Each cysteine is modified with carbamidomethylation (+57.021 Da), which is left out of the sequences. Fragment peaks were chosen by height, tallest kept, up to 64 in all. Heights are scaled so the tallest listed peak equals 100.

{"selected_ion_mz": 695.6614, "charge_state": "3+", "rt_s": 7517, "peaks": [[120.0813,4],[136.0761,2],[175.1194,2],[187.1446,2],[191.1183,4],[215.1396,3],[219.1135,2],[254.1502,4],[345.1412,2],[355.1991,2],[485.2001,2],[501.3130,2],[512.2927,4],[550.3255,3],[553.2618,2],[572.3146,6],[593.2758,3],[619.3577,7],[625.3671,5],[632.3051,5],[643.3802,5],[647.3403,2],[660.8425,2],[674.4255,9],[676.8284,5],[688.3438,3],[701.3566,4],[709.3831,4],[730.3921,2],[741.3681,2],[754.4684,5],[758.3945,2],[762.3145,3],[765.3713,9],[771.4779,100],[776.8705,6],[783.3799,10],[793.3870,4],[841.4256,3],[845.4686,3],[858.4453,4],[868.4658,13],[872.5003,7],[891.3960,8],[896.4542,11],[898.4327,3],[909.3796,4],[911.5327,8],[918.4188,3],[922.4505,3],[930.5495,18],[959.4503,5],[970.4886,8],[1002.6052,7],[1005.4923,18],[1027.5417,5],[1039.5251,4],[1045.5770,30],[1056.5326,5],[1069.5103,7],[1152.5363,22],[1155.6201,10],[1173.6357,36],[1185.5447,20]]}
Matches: {"AFANEAESLFSCQEKEPK": 0.90}
Modifications: only the fixed ones
Formula: C90H137N23O32S
Error: +4.9 ppm
Intensity explained: 10%
Cleavages seen: 5 of 17
Fragment annotation: imm(F) = 120.0813, a_2 = 191.1183, b_2 = 219.1135, y_3-H2O = 355.1991, y_11++ = 676.8284, y_6-NH3 = 741.3681, y_6 = 758.3945, y_13++ = 776.8705, y_9 = 1152.5363

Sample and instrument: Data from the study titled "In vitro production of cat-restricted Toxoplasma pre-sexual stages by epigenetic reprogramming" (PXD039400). Organisms in this study: Homo sapiens and Toxoplasma gondii RH. Recorded for this sample: strain: RH AP2XII-1 mAID / AP2XI-2 mAID; material: infected human foreskin fibroblast cells; genotype: AP2XII-1 and AP2XI-2 conditional double knockdown (auxin-inducible degron); treatment: indole-3-acetic acid (AP2 depletion); time: 48 h; medium: DMEM with 10% fetal bovine serum. The sample was digested using trypsin. Recorded on Q Exactive HF.